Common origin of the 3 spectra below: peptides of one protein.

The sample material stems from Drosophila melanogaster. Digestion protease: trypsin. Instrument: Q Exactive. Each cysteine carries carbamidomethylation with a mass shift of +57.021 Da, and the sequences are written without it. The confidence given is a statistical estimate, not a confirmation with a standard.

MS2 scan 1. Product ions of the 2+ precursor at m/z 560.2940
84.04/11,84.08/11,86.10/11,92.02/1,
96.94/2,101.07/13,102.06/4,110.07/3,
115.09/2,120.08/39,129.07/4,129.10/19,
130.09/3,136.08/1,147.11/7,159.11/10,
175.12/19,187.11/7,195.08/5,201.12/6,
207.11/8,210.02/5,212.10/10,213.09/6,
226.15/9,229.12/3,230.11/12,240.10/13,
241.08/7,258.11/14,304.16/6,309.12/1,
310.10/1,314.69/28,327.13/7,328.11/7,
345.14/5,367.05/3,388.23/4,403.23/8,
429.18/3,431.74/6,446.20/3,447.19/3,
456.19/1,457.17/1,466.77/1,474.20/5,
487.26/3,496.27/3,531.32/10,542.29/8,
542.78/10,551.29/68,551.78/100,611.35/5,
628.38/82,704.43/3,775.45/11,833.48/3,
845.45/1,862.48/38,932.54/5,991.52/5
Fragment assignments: immonium E-H2O at 84.04; immonium K-NH3 at 84.08; a1 at 101.07; immonium E at 102.06; immonium F at 120.08; y1 at 175.12; internal-VE-CO at 201.12; internal-PK at 226.15; internal-VE at 229.12; a2 at 230.11; b2-H2O at 240.10; b2-NH3 at 241.08; b2 at 258.11; y2 at 304.16; y5 2+ at 314.69; b3-H2O at 327.13; b3-NH3 at 328.11; b3 at 345.14; y6 2+ at 388.23; y3 at 403.23; y7 2+ at 431.74; b4-H2O at 474.20; y8-H2O 2+ at 487.26; y8 2+ at 496.27; y4 at 531.32; parent-H2O 2+ at 551.29; parent-NH3 2+ at 551.78; y5-NH3 at 611.35; y5 at 628.38; y6 at 775.45; y7-NH3 at 845.45; y7 at 862.48; y8 at 991.52
Putative peptide: QESFPKVER
Estimated probability: 99%
Not ruled out: none

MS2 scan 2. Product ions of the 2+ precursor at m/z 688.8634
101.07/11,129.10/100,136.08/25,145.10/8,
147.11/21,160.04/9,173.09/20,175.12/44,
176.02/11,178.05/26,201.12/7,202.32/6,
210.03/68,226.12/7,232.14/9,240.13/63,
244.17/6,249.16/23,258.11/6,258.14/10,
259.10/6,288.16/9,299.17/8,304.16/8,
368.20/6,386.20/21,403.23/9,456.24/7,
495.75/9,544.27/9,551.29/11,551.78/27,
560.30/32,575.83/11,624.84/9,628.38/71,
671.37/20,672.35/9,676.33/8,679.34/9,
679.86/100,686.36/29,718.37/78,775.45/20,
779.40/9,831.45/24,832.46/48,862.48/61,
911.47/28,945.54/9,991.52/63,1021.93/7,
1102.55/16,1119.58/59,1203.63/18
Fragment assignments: immonium Q at 101.07; y1 at 175.12; b2-H2O at 240.13; internal-QE at 258.11; b2 at 258.14; y2 at 304.16; b3-H2O at 368.20; b3 at 386.20; y3 at 403.23; y9-H2O 2+ at 551.29; y9-NH3 2+ at 551.78; y9 2+ at 560.30; y5 at 628.38; parent-H2O 2+ at 679.86; y6 at 775.45; y7 at 862.48; y8 at 991.52; y9-NH3 at 1102.55; y9 at 1119.58
Putative peptide: EKQESFPKVER
Estimated probability: 99%
Not ruled out: none

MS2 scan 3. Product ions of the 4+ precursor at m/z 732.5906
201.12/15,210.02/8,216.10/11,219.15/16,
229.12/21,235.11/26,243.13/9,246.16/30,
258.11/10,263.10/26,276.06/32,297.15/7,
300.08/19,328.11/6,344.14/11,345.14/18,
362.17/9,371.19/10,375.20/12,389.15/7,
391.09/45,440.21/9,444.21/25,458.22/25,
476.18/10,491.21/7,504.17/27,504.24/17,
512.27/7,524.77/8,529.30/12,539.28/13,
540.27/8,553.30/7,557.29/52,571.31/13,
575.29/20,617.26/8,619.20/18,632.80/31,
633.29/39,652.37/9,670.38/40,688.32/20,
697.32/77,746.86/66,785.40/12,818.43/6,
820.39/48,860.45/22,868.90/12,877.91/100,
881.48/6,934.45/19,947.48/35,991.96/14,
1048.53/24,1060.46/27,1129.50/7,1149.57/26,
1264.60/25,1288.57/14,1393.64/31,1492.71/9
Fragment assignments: internal-ID-CO at 201.12; internal-SQ at 216.10; internal-ID at 229.12; internal-DF-CO at 235.11; internal-EL at 243.13; y2 at 246.16; internal-QE at 258.11; internal-DF at 263.10; internal-DC at 276.06; b3-H2O at 297.15; internal-DID at 344.14; internal-SQE at 345.14; internal-DFV at 362.17; internal-QEL at 371.19; y3 at 375.20; internal-IDC at 389.15; internal-DCD at 391.09; b4 at 444.21; internal-SQEL at 458.22; internal-DIDF at 491.21; internal-IDCD at 504.17; y4 at 504.24; y9 2+ at 524.77; a5 at 529.30; b5-H2O at 539.28; b5 at 557.29; y10 2+ at 575.29; y11 2+ at 632.80; y5 at 633.29; b6-H2O at 652.37; b6 at 670.38; y12-H2O 2+ at 688.32; y12 2+ at 697.32; y13 2+ at 746.86; b7 at 785.40; y14 2+ at 820.39; y7 at 860.45; y15-H2O 2+ at 868.90; y15 2+ at 877.91; y16 2+ at 934.45; y8 at 947.48; y17 2+ at 991.96; y9 at 1048.53; b9 at 1060.46; y19 2+ at 1129.50; y10 at 1149.57; y11 at 1264.60; b11 at 1288.57; y12 at 1393.64; y13 at 1492.71
Putative peptide: VSQELIDCDIDFVEDTTSKVEEEAR
Estimated probability: 99%
Not ruled out: none

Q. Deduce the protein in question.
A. IP13321p (Dmel\CG15784, Q9W4C1).

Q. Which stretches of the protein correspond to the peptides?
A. VSQELIDCDIDFVEDTTSKVEEEAR (20-44), EKQESFPKVER (510-520), QESFPKVER (512-520).

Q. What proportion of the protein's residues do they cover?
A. They cover 6% of the protein, 36 of its 554 residues.